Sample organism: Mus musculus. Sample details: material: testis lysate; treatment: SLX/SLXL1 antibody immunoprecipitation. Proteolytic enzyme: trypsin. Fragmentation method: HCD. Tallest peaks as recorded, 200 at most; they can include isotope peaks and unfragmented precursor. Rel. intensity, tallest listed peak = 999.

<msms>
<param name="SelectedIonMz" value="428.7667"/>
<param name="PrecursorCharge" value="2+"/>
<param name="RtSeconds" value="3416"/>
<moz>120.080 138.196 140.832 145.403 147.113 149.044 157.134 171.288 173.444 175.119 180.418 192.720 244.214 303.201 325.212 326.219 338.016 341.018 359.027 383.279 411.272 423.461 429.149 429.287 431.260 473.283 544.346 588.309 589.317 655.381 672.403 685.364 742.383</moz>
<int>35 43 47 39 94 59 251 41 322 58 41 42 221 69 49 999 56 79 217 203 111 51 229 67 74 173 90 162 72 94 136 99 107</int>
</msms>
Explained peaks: y1 +K at 147.113; y3 +GV at 303.201; y4 +Q at 431.260; y5 +I at 544.346; y6 +Q at 672.403; y6-17 at 655.381; a2 at 157.134
Sequences that fit:
- ALQIQGVK: very strong, 99%
Modifications: none
Calculated mass: 855.5178 Da
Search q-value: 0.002
Protein match: Coiled-coil domain-containing protein 183 (Ccdc183, A2AJB1)
Residues: 28-35
Taxon: Mus musculus
Stretches of unproven order: A1-L2, G6-V7
Looks chimeric with: LGPDNLAR (2+, m/z 428.24): y1 at 175.119; y4 at 473.283; y5 at 588.309; y6 at 685.364; y7 at 742.383